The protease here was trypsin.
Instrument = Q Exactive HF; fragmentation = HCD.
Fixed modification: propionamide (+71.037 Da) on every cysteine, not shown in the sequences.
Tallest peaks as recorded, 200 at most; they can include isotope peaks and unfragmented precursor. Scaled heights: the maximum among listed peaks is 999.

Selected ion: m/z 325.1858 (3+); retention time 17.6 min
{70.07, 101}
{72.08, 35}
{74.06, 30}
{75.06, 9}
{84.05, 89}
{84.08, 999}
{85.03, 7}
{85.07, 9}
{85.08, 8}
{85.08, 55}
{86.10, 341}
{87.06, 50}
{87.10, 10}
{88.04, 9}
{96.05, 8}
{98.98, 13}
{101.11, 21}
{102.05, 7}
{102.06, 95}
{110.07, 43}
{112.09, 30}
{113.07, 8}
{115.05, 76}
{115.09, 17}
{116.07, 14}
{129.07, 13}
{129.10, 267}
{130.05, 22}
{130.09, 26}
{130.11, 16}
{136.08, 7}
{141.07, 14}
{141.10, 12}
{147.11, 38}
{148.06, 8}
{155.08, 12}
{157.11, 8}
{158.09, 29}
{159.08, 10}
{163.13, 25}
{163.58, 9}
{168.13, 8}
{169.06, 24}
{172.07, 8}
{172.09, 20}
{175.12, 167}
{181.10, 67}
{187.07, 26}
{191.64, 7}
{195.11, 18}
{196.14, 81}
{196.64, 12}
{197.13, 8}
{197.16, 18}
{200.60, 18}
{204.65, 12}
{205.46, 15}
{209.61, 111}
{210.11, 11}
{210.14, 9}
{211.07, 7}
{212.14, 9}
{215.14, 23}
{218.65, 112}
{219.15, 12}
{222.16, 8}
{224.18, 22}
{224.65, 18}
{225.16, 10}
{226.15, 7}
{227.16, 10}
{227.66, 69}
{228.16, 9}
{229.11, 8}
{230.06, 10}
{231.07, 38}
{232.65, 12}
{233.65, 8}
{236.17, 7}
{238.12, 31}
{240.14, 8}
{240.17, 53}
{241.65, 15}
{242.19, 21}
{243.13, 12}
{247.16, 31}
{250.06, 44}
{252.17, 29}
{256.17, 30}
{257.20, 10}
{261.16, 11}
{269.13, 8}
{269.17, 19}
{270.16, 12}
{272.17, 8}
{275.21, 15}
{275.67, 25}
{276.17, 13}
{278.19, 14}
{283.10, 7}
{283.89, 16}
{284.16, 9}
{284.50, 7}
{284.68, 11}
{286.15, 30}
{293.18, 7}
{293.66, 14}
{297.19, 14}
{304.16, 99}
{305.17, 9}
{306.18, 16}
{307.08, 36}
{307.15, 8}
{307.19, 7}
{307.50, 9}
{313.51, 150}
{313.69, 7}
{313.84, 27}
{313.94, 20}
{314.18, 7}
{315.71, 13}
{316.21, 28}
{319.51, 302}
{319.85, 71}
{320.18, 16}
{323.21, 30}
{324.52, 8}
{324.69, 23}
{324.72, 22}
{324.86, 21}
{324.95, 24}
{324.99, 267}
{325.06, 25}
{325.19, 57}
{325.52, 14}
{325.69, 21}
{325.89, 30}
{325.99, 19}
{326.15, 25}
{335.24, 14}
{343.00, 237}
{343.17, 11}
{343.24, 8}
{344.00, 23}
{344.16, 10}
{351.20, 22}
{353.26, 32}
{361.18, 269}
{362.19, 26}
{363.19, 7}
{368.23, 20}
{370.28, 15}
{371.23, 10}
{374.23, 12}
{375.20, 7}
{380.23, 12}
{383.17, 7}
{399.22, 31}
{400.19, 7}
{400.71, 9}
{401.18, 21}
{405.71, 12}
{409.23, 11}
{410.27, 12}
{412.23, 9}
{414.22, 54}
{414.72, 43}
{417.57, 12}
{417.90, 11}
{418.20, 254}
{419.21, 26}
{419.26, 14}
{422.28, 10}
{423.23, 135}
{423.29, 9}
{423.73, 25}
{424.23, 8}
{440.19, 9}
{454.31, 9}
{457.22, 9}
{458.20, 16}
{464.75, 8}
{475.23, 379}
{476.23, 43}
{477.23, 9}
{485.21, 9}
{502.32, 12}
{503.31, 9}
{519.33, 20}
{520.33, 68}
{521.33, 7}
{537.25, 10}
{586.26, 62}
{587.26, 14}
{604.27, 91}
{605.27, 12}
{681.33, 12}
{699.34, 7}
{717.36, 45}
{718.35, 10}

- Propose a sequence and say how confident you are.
  KKLEGGGER (99%)

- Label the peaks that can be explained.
  y1 +R = 175.12, y2 +E = 304.16, y3 +G = 361.18, y3++ = 181.10, y4 +G = 418.20, y4++ = 209.61, y5 +G = 475.23, y5++ = 238.12, y6 +E = 604.27, y7 +L = 717.36, y8++ +K = 423.23, b2 +KK = 257.20, b2++ = 129.10, b3 +L = 370.28, b6++ +EGG = 307.19, y1-H2O = 157.11, y1-NH3 = 158.09, y2-H2O = 286.15, y3-H2O = 343.17, y3-NH3 = 344.16, y3-H2O++ = 172.09, y4-NH3 = 401.18, y4-H2O++ = 200.60, y5-H2O = 457.22, y5-NH3 = 458.20, y5-H2O++ = 229.11, y6-H2O = 586.26, y7-H2O = 699.34, y8-H2O++ = 414.22, y8-NH3++ = 414.72, b2-NH3 = 240.17, b3-NH3 = 353.26, b4-NH3++ = 241.65, b5-NH3++ = 270.16, a1 = 101.11, precursor-NH3+++ = 319.51, internal GG-CO = 87.06, internal GG = 115.05, internal EG-CO = 159.08, internal EG-H2O = 169.06, internal GGG = 172.07, internal EG = 187.07, internal LE-CO = 215.14, internal KL = 242.19, internal LE = 243.13, internal KLE = 371.23, Imm-E-H2O = 84.05, Imm-K-NH3 = 84.08, Imm-L/I = 86.10, Imm-E = 102.06, Imm-R-NH3 = 112.09, Imm-L/I iso1 = 87.10, y4++ iso1 = 210.11, y2 iso1 = 305.17, precursor-NH3+++ iso1 = 319.85, precursor-NH3+++ iso2 = 320.18, y3 iso1 = 362.19, y4 iso1 = 419.21, y8++ iso1 = 423.73, y8++ iso2 = 424.23, y5 iso1 = 476.23, y5 iso2 = 477.23, y6-H2O iso1 = 587.26, y6 iso1 = 605.27, y7 iso1 = 718.35

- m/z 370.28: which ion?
  Peak at m/z 370.28, assigned b3: the first 3 residues (KKL), charge 1+.

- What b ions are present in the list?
  b2, b3 and b6.